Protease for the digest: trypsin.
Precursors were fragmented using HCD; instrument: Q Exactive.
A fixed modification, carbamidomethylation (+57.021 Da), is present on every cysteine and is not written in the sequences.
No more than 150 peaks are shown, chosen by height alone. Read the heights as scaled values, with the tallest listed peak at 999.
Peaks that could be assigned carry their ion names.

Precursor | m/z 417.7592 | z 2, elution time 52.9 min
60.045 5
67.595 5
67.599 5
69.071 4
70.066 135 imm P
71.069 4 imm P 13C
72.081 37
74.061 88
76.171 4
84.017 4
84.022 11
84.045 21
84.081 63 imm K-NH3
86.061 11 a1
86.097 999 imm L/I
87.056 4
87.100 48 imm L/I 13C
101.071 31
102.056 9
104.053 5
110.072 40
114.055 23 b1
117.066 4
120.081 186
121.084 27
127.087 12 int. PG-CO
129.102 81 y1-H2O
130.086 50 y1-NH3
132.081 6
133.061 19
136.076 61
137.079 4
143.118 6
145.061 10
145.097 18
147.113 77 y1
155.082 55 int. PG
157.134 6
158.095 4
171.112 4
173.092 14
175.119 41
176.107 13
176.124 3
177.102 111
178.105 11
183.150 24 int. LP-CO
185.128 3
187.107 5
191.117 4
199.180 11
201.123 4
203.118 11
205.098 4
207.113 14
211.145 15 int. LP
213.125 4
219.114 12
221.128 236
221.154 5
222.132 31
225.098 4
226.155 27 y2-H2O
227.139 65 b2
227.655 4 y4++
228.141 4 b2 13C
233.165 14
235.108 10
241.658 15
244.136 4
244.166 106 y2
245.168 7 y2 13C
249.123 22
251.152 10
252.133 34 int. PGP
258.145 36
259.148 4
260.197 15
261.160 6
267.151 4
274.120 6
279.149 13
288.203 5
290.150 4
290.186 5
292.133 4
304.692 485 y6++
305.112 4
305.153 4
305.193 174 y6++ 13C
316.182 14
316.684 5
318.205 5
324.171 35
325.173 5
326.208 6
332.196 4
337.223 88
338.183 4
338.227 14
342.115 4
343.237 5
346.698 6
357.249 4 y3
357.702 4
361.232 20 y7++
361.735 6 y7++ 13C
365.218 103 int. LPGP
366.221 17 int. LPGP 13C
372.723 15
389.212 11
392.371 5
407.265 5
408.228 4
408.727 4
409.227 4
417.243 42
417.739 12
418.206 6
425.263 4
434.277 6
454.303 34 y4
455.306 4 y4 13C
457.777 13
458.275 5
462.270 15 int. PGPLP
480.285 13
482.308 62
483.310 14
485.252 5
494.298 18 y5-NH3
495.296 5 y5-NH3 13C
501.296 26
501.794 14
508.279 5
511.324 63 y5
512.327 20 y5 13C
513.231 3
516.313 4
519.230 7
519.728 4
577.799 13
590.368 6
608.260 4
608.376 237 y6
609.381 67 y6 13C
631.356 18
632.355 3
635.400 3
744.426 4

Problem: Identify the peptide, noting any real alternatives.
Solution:
  [Acetyl]-ALPGPLPK - 99%

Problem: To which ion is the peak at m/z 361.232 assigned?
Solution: Assignment for m/z 361.232: y7++, i.e. the last 7 residues (LPGPLPK), charge 2+.

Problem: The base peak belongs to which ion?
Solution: m/z 86.097 is due to imm L/I, that is, the immonium ion of leucine or isoleucine.

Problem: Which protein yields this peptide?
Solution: Peptidase M20 dimerisation domain-containing protein (PSYICH_LOCUS504, A0A9P0CKF8), residues 2 to 9.